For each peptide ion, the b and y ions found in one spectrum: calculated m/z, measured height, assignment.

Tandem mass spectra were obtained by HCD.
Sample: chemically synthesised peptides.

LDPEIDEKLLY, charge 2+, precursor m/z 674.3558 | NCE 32
182.081 36 y1
229.118 23 b2
295.165 28 y2
326.171 1 b3
447.253 2 y7^2
455.214 34 b4
527.277 1 b9^2
536.344 10 y4
560.300 100 y9^2
568.298 6 b5
617.814 1 y10^2
665.387 12 y5
683.325 1 b6
780.414 25 y6
812.367 3 b7
893.498 33 y7
940.462 12 b8
1022.540 16 y8
1053.546 20 b9
1119.593 13 y9
1166.630 5 b10
1234.620 1 y10

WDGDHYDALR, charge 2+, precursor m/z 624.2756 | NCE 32
175.119 63 y1
288.203 6 y2
302.114 14 b2
359.135 3 b3
359.240 76 y3
387.698 66 y6^2
445.212 10 y7^2
473.723 100 y8^2
474.267 37 y4
531.236 91 y9^2
611.221 11 b5
637.330 99 y5
774.389 56 y6
889.311 3 b7
889.416 7 y7
946.438 49 y8
960.348 5 b8
1061.465 47 y9
1073.432 4 b9

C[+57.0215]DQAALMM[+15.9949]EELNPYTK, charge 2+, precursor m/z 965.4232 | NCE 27
147.113 6 y1
248.160 25 y2
276.065 25 b2
404.123 61 b3
475.161 45 b4
508.277 100 y4
546.198 29 b5
622.320 41 y5
659.282 22 b6
735.404 20 y6
864.446 23 y7
993.489 23 y8
1140.524 27 y9
1271.565 79 y10
1384.649 70 y11
1455.686 51 y12
1526.723 17 y13

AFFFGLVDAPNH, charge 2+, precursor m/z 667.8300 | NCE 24
156.077 8 y1
219.113 86 b2
270.120 3 y2
366.181 100 b3
367.172 68 y3
438.210 41 y4
485.243 24 y9^2
513.250 12 b4
553.237 67 y5
558.777 45 y10^2
570.271 13 b5
632.311 4 y11^2
652.305 72 y6
683.355 23 b6
765.389 22 y7
782.424 9 b7
822.410 94 y8
897.451 3 b8
968.488 3 b9
969.479 58 y9
1116.547 27 y10

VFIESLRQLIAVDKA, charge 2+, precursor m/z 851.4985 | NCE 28
218.150 87 y2
247.144 33 b2
333.177 88 y3
360.228 12 b3
432.245 33 y4
487.277 13 b8^2
489.271 6 b4
503.282 81 y5
543.819 29 b9^2
576.303 4 b5
600.361 29 b10^2
607.367 13 y11^2
616.366 21 y6
635.880 33 b11^2
671.888 4 y12^2
685.414 7 b12^2
728.430 21 y13^2
801.964 13 y14^2
806.975 6 b14^2
845.488 16 b7
973.547 13 b8
1013.610 7 y9
1086.631 41 b9
1199.715 100 b10
1213.726 11 y11
1270.752 71 b11
1342.769 10 y12
1369.820 82 b12
1455.853 6 y13
1484.847 78 b13

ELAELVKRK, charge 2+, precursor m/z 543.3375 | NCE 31
243.134 37 b2
303.214 16 y2
314.171 17 b3
322.234 16 y5^2
386.756 11 y6^2
422.274 48 y7^2
431.309 24 y3
443.214 11 b4
470.285 32 b8^2
478.816 27 y8^2
530.377 46 y4
643.461 57 y5
772.504 44 y6
843.541 100 y7
939.562 10 b8

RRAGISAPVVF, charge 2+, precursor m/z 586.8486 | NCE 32
166.086 15 y1
265.155 18 y2
313.210 2 b2
321.196 3 b6^2
356.714 10 b7^2
405.241 36 b8^2
454.775 100 b9^2
461.276 7 y4
504.309 66 b10^2
712.421 13 b7
908.542 20 b9
1016.589 1 y10

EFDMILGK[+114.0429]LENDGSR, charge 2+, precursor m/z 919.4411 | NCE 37
175.119 10 y1
262.151 2 y2
277.118 4 b2
319.172 62 y3
392.145 68 b3
434.199 7 y4
516.757 3 y8^2
523.186 11 b4
548.242 19 y5
636.270 4 b5
677.285 17 y6
790.369 32 y7
1032.507 17 y8
1089.528 100 y9
1202.612 84 y10
1315.696 20 y11
1446.737 5 y12
1561.764 7 y13

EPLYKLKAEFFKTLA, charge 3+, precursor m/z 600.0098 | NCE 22
203.139 61 y2
227.103 16 b2
304.187 16 y3
363.713 10 y6^2
527.800 90 y9^2
579.350 74 y5
584.342 68 y10^2
648.390 77 y11^2
726.419 100 y6
729.921 87 y12^2
747.921 19 b12^2
786.463 84 y13^2
798.445 23 b13^2
834.990 16 y14^2
855.461 32 y7
926.498 29 y8

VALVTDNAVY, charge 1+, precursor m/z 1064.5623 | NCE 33
171.113 27 b2
182.081 1 y1
281.150 2 y2
284.197 100 b3
383.265 24 b4
484.313 8 b5
599.340 12 b6
713.383 16 b7
784.420 58 b8
883.488 4 b9

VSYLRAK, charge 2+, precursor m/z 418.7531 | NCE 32
187.108 9 b2
325.703 7 y5^2
369.219 15 y6^2
374.251 4 y3
487.335 16 y4
650.398 50 y5
737.430 100 y6